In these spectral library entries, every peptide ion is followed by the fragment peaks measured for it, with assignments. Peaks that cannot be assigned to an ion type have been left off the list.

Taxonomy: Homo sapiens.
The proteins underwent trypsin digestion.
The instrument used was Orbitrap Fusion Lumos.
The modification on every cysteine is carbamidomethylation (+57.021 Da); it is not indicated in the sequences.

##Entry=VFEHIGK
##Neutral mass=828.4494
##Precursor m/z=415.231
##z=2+
m/z,Intensity,ion
110.071,165,imm(H)
120.080,757,imm(F)
129.102,123,y1-H2O
130.086,60,y1-NH3
147.112,83,y1
186.123,45,y2-H2O
204.134,235,y2
219.149,708,a2
223.155,122,HI-CO internal
227.641,23,y4++
247.144,126,b2
249.098,142,EH-H2O internal
249.123,43,FE-CO internal
251.150,196,HI internal
267.108,332,EH internal
277.118,40,FE internal
317.218,381,y3
362.182,66,EHI-H2O internal
365.697,210,y6++
380.192,287,EHI internal
436.266,40,y4-H2O
437.214,66,EHIG internal
454.277,373,y4
485.251,49,a4
513.245,58,b4
527.261,245,FEHI internal
565.308,220,y5-H2O
583.319,572,y5
712.377,62,y6-H2O
730.386,1000,y6
Confidence: almost certain

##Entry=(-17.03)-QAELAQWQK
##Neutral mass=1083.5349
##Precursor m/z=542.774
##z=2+
m/z,Intensity,ion
129.102,172,y1-H2O
130.085,159,y1-NH3
147.112,262,y1
155.081,163,a2
159.091,90,imm(W)
183.076,232,b2
200.102,71,AQ internal
215.139,65,EL-CO internal
243.134,98,EL internal
257.160,76,y2-H2O
258.145,161,y2-NH3
275.171,178,y2
284.123,96,a3
312.119,467,b3
313.188,79,LAQ internal
315.145,136,QW internal
397.208,221,a4
425.203,489,b4
444.227,67,y3-NH3
461.251,450,y3
496.240,193,b5
571.299,144,y4-H2O
572.287,286,y4-NH3
589.310,412,y4
643.320,188,y5-NH3
660.347,1000,y5
773.432,272,y6
Confidence: almost certain

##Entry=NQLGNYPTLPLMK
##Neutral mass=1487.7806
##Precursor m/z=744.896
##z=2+
m/z,Intensity,ion
129.102,219,y1-H2O
130.085,82,y1-NH3
136.075,212,imm(Y)
147.112,214,y1
226.082,343,b2-NH3
243.108,858,b2
278.153,189,y2
285.154,90,LGN internal
342.185,101,PLM internal
356.192,279,b3
488.289,1000,y4
510.235,78,b5-NH3
799.473,698,y7
962.536,201,y8
1133.601,363,y10
1246.683,170,y11
Confidence: almost certain